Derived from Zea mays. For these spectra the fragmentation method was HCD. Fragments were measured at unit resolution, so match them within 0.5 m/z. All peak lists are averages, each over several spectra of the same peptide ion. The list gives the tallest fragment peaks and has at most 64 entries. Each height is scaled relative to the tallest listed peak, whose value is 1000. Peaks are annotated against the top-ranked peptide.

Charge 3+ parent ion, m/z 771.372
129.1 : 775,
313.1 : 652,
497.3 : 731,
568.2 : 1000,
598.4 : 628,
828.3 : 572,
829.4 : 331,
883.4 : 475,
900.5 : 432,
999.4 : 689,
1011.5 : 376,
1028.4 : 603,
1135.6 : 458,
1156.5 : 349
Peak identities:
b5-H2O 497.3
b3 313.1
b9 1028.4
b8-NH3 883.4
b8 900.5
Rank 1: QALSDKQEQEQAM[Oxidation]FQVLM[Oxidation]R (weak, 60%)